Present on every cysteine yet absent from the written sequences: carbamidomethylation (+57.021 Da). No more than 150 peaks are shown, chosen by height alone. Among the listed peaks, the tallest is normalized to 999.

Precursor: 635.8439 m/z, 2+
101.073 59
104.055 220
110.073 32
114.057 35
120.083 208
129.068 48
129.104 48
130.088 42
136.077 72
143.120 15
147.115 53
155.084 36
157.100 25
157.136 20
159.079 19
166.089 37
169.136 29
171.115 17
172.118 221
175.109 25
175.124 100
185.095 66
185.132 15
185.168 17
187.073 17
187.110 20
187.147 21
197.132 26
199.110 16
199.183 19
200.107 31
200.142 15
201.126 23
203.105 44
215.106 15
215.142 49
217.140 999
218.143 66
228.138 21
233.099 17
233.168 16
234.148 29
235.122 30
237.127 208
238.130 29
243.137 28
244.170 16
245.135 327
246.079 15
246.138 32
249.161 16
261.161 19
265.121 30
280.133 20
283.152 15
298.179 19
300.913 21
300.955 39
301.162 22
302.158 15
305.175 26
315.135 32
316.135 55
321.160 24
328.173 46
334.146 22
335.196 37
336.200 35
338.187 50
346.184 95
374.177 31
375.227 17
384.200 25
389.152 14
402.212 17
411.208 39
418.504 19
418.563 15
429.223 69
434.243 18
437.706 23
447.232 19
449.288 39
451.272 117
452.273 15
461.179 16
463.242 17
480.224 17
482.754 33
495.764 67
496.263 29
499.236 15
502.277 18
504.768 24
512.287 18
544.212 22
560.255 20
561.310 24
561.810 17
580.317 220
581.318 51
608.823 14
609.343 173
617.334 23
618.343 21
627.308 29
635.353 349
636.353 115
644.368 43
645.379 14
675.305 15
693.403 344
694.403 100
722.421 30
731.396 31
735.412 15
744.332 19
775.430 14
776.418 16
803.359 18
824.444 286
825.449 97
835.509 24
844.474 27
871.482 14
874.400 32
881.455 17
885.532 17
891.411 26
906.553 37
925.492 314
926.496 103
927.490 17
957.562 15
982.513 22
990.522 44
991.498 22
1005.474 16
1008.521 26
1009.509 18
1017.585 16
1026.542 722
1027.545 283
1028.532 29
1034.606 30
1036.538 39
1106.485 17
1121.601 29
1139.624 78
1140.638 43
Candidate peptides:
- MLTTMIELYR, probability 90%
PTMs: none; Precursor mass error: +21.3 ppm; Share of listed intensity explained: 58%; Bond coverage: 9 of 9; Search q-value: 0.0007
Assigned peaks:
m/z 104.055: Imm-M
m/z 136.077: Imm-Y
m/z 175.109: internal TT-CO
m/z 175.124: y1
m/z 185.095: internal TT-H2O
m/z 187.147: internal LT-CO
m/z 197.132: internal LT-H2O
m/z 203.105: internal TT
m/z 215.142: internal LT
m/z 217.140: a2
m/z 218.143: a2 iso1
m/z 233.099: internal TM
m/z 243.137: internal IE
m/z 245.135: b2
m/z 246.138: b2 iso1
m/z 316.135: internal TTM-H2O
m/z 321.160: y2-NH3
m/z 328.173: b3-H2O
m/z 334.146: internal TTM
m/z 338.187: y2
m/z 346.184: b3
m/z 374.177: internal MIE
m/z 429.223: b4-H2O
m/z 434.243: y3-NH3
m/z 447.232: b4
m/z 451.272: y3
m/z 452.273: y3 iso1
m/z 504.768: y8-H2O++
m/z 561.310: y9-H2O++
m/z 561.810: y9-H2O++ iso1
m/z 580.317: y4
m/z 581.318: y4 iso1
m/z 693.403: y5
m/z 694.403: y5 iso1
m/z 824.444: y6
m/z 825.449: y6 iso1
m/z 925.492: y7
m/z 926.496: y7 iso1
m/z 1009.509: y8-NH3
m/z 1026.542: y8
m/z 1027.545: y8 iso1
m/z 1139.624: y9

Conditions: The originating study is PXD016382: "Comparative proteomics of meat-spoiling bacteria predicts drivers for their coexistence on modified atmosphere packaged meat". Sample details: material: bacterial cells; medium: meat simulation medium; time: exponential growth phase. Protease for the digest: trypsin. The mass spectrometer used was Q Exactive HF-X, with HCD as the fragmentation method.